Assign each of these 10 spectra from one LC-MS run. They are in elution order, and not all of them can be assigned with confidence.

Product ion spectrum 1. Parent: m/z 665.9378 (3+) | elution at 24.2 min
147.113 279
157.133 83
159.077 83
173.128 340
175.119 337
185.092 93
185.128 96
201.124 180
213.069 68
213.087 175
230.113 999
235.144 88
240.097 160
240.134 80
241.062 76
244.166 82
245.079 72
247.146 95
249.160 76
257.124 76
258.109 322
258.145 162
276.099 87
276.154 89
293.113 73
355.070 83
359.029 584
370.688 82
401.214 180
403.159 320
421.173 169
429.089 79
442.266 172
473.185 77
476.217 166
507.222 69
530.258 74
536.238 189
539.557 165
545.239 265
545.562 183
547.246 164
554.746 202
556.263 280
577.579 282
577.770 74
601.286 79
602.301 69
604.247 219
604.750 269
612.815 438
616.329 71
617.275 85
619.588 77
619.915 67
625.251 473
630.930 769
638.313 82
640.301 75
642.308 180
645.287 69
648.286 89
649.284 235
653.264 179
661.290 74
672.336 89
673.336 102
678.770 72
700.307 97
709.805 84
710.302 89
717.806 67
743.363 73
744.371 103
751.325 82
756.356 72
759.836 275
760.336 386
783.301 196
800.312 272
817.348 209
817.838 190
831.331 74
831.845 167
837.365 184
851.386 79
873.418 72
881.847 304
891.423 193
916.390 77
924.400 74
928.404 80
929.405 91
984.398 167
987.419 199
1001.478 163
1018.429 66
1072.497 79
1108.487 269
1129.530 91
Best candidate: no confident match

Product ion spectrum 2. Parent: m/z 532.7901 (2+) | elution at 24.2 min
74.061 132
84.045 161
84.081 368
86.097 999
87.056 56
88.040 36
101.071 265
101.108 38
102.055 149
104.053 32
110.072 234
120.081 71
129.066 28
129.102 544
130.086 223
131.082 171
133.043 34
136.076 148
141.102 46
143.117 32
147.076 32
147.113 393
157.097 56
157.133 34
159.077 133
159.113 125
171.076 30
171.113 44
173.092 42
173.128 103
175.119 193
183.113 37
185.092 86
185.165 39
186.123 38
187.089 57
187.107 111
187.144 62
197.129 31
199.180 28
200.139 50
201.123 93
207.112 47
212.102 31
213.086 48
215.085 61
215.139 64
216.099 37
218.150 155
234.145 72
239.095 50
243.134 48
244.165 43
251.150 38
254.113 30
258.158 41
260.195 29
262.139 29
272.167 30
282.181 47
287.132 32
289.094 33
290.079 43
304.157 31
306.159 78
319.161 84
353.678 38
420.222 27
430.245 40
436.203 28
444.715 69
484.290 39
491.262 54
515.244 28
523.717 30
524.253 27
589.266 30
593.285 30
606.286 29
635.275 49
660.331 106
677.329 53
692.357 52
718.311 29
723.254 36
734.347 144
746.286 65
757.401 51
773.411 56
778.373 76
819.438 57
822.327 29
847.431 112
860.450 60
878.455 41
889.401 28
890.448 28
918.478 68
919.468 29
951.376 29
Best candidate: AYRDEVLAK
Est. probability: 0.65
Peak annotations: 147.113: y1, 218.150: y2, 635.275: b5, 734.347: b6, 847.431: b7, 129.102: y1-H2O, 130.086: y1-NH3, 200.139: y2-H2O, 201.123: y2-NH3, 207.112: a2, 819.438: a7, 84.045: imm E-H2O, 84.081: imm K-NH3, 86.097: imm L/I, 88.040: imm D, 101.108: imm K, 102.055: imm E, 136.076: imm Y

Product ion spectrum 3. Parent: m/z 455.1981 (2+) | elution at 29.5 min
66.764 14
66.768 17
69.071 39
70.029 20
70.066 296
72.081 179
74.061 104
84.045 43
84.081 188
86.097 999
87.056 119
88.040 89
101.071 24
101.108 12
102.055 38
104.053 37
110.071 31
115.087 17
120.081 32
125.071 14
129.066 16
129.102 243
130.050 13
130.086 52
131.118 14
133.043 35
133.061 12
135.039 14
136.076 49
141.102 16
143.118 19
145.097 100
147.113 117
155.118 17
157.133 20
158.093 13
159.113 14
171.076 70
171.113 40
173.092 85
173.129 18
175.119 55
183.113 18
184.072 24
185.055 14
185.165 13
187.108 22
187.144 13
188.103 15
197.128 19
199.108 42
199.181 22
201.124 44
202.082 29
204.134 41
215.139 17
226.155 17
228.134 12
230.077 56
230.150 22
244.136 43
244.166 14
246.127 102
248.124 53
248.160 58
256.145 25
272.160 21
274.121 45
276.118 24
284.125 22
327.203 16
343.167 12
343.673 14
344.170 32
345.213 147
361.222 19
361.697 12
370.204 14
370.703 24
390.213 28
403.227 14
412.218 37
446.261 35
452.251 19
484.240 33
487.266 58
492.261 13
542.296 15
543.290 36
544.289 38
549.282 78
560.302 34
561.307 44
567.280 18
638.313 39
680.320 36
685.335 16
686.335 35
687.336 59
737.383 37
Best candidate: NDMGMSVR
Est. probability: 0.75
Peak annotations: 175.119: y1, 361.222: y3, 492.261: y4, 549.282: y5, 680.320: y6, 230.077: b2, 158.093: y1-NH3, 87.056: a1, 202.082: a2, 72.081: imm V, 88.040: imm D, 104.053: imm M

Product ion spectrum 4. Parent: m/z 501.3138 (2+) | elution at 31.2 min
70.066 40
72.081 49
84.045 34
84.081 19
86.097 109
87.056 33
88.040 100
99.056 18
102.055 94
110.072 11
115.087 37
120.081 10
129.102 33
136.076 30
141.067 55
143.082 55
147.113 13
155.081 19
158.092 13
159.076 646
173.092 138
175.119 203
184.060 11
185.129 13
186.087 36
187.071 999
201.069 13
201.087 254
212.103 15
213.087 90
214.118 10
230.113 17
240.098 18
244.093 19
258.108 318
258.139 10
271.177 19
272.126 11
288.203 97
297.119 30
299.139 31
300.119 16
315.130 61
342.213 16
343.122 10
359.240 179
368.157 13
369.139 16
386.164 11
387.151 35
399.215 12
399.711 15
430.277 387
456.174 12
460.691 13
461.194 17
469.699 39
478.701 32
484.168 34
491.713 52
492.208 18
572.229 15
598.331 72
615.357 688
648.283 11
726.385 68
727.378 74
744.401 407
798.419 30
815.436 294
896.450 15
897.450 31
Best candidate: unknown

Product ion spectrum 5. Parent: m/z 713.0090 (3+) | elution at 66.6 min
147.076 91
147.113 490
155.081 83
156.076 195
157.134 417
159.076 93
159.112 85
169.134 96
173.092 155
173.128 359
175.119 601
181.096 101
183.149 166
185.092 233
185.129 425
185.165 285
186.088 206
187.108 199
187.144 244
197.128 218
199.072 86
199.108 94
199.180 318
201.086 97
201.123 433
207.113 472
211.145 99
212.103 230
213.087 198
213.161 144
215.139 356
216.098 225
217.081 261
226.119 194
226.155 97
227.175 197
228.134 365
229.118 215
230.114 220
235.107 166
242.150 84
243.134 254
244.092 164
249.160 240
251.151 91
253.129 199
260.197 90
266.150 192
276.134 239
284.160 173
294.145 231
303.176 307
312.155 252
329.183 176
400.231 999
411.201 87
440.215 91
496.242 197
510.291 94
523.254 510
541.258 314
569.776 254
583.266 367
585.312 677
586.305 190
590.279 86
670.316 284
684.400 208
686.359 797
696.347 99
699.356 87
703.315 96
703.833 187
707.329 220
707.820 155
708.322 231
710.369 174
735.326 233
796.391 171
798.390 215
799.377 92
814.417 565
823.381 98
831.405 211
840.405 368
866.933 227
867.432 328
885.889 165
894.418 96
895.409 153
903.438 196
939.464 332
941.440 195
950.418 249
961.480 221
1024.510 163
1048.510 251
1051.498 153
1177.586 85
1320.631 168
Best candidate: not identified

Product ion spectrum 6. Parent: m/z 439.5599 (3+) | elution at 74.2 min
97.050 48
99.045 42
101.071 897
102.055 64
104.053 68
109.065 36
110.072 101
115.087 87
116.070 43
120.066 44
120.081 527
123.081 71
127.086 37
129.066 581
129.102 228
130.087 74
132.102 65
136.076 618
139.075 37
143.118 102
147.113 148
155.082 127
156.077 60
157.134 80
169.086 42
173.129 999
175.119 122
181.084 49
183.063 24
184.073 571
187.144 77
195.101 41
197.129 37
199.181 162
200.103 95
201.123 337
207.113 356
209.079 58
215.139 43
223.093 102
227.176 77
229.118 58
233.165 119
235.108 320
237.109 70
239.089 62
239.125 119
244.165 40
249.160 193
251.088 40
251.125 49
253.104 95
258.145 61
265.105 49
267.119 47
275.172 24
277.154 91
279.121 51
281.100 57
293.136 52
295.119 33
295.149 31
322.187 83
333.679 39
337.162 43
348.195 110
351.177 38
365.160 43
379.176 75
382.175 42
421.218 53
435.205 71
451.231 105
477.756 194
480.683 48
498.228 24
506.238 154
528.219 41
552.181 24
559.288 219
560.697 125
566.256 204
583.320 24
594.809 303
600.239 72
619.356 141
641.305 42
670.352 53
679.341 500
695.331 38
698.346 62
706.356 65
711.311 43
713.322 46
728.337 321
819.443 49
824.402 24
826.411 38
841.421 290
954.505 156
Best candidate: not identified

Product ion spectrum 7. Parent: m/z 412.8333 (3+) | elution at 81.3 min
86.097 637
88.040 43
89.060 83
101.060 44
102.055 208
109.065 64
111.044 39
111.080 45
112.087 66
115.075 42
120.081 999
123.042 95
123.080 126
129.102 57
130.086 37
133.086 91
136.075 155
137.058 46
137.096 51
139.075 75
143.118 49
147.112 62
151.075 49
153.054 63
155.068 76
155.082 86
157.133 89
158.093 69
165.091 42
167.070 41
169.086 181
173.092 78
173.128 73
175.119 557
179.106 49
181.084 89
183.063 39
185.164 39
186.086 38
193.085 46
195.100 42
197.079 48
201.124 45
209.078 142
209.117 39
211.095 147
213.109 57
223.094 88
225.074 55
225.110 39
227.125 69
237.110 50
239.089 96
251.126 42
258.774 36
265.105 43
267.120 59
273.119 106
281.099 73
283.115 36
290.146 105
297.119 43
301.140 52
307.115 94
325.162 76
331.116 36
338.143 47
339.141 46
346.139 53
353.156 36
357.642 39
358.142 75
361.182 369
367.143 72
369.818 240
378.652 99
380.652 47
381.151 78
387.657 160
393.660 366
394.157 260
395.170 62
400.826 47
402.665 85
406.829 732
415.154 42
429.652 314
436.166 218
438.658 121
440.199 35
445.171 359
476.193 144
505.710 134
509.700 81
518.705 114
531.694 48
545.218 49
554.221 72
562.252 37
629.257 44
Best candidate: none found

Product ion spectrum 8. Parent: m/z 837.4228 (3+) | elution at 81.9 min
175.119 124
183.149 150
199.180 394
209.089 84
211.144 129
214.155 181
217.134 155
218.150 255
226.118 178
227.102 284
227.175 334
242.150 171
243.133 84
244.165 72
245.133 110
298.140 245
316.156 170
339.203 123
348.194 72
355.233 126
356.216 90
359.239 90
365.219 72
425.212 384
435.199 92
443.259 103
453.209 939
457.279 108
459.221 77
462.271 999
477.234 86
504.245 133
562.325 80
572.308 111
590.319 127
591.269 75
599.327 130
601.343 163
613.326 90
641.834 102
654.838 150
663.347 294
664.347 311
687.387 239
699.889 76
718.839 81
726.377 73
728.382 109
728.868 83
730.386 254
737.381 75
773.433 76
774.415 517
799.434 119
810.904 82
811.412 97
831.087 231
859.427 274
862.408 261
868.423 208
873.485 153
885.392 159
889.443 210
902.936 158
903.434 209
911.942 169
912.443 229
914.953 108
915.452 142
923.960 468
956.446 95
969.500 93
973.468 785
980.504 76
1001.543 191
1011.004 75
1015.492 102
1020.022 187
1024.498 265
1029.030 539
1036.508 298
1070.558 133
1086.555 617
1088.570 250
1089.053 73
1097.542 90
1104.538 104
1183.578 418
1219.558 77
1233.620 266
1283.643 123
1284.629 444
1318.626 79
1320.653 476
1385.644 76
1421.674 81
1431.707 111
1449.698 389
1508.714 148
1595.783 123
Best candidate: no reliable match

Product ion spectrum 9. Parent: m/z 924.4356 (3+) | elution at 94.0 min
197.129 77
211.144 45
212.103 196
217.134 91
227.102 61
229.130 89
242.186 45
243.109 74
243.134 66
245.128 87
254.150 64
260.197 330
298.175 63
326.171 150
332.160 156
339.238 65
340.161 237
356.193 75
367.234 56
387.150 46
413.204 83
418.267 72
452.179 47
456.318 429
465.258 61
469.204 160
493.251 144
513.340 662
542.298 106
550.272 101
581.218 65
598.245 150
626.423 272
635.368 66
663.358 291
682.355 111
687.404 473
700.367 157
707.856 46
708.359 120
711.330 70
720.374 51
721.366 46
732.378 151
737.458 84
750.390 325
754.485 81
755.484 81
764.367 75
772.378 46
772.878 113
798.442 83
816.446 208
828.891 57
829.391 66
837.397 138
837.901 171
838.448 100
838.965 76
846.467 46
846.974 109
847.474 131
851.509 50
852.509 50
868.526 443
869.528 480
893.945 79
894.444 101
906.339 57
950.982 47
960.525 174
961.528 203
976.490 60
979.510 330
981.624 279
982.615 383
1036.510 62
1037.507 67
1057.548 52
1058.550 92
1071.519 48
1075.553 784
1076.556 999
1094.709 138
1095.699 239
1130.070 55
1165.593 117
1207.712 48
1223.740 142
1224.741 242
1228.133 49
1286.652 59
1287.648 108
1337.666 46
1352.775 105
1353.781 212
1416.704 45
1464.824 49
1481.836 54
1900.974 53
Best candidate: no reliable match

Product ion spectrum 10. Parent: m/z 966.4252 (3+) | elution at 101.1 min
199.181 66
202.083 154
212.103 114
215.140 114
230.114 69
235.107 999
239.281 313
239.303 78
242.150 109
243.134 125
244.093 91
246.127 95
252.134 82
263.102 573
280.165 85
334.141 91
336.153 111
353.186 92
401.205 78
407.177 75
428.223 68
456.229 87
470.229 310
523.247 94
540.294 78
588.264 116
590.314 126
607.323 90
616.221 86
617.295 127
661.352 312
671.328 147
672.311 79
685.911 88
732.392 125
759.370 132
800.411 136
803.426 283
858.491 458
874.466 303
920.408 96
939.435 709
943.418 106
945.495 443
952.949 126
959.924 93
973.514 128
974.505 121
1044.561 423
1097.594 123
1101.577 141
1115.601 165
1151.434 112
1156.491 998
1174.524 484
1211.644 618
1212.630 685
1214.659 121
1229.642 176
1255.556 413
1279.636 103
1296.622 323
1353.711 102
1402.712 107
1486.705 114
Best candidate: DFANSMDNVSLSDFVVGC[+57.0215]PGNWNHSK
Est. probability: 0.60
Peak annotations: 671.328: y5, 939.435: y8, 470.229: y8++, 1156.491: y10, 1255.556: y11, 263.102: b2, 334.141: b3, 353.186: y3-H2O, 943.418: y17-H2O++, 235.107: a2

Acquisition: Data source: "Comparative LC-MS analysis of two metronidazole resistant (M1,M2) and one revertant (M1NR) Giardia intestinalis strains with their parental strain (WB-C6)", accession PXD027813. Species: Giardia lamblia ATCC 50803. Enzyme: trypsin. Acquired on Q Exactive Plus with HCD.